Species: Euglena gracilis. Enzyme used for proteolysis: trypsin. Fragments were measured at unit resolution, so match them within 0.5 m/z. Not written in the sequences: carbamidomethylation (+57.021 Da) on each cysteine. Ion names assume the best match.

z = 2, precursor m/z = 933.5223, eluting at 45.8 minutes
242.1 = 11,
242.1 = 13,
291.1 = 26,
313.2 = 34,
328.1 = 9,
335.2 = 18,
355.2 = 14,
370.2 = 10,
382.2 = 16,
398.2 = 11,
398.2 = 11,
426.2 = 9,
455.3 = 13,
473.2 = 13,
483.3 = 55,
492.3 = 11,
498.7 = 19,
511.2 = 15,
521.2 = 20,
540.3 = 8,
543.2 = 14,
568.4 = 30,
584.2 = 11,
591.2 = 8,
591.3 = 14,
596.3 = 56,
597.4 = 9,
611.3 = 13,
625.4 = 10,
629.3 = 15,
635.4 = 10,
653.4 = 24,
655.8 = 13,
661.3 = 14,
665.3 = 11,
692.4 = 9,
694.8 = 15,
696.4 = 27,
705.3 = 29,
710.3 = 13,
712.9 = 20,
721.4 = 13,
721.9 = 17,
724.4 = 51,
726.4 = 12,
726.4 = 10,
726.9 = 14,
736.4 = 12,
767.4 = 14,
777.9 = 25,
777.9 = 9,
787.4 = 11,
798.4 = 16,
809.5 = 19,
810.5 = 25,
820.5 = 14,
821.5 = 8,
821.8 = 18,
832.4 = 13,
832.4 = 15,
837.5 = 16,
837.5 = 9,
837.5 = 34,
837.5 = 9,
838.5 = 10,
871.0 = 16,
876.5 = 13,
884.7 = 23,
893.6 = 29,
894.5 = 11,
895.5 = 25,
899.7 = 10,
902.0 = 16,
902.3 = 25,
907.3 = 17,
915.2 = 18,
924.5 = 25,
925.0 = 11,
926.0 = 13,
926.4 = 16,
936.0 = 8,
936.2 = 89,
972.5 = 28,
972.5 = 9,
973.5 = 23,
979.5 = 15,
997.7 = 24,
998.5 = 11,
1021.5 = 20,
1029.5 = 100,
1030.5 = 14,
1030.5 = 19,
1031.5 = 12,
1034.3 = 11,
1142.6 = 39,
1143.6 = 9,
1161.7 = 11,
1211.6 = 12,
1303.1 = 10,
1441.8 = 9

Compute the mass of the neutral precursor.
The expression (m/z − 1.00728) × 2 evaluates to 1865.030 Da.

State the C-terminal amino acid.
That is lysine (K).

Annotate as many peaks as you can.
b3 242.1
y3 291.1
b4 313.2
a5 398.2
b5 426.2
a6 455.3
b6 483.3
a7 568.4
b7 596.3
b7 M+1 597.4
a8 625.4
b8-H2O 635.4
b8 653.4
y16++ 692.4
a9 696.4
y8 705.3
b9 724.4
a10 809.5
b10 837.5
b11-H2O 876.5
prec-H2O++ 924.5
y11 972.5
y12 1029.5
y12 M+1 1030.5
y13 1142.6
b14 1161.7

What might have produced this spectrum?
AGLAIGLGAIGPGIGQGTASGK - confident, 99%

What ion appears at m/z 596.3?
Ion: b7. m/z: 596.3. Corresponds to the first 7 residues (AGLAIGL), charge 1+.